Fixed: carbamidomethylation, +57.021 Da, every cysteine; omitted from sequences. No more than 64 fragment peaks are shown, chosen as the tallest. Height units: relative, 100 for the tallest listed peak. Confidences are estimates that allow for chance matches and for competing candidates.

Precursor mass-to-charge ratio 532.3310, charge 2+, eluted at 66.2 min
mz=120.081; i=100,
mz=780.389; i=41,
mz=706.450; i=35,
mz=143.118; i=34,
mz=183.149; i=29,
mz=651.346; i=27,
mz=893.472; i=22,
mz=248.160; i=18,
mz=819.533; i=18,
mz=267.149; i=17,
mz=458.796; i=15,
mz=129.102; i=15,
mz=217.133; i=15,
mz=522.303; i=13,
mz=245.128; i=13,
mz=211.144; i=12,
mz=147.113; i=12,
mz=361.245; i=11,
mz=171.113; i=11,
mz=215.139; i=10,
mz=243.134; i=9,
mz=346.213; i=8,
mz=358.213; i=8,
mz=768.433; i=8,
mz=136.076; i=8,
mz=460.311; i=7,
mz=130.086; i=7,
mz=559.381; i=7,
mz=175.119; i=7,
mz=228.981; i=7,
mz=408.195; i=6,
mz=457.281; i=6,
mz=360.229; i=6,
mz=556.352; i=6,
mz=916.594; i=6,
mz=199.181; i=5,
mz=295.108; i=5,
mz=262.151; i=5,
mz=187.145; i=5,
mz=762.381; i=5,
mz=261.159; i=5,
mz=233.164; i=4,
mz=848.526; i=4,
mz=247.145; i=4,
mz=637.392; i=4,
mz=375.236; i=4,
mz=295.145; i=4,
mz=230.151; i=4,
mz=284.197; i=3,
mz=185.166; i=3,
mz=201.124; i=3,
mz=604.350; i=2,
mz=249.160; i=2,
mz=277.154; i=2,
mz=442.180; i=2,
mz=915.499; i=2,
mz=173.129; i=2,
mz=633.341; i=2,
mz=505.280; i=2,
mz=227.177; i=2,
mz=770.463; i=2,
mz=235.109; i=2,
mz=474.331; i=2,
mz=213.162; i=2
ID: FPIFVVITK [99%]
PTMs: none
Formula: C55H86N10O11
Theoretical neutral mass: 1062.6478 Da
Precursor error: -0.3 ppm
Explained intensity: 58%
Bond coverage: 8 of 8
Residues whose order the peaks leave open: none
Peaks accounted for: 120.081 is Imm-F, 129.102 is y1-H2O, 130.086 is y1-NH3, 147.113 is y1, 183.149 is int PI-CO, 187.145 is int IT-CO, 211.144 is int PI, 215.139 is int IT, 217.133 is a2, 230.151 is y2-H2O, 233.164 is int IF-CO, 245.128 is b2, 247.145 is int FV, 248.160 is y2, 261.159 is int IF, 346.213 is int FVV, 358.213 is b3, 360.229 is int IFV, 361.245 is y3, 457.281 is int PIFV, 458.796 is y8²⁺, 460.311 is y4, 505.280 is b4, 556.352 is int PIFVV, 559.381 is y5, 604.350 is b5, 706.450 is y6, 819.533 is y7, 916.594 is y8

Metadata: Sample conditions: organism: Metallosphaera javensis and Candidatus Micrarchaeota ARM-1; material: whole cells; treatment: co-culture with symbiont ARM-1. Proteolytic enzyme: trypsin. The fragmentation method was HCD, and the measurements were made on Orbitrap Exploris 480.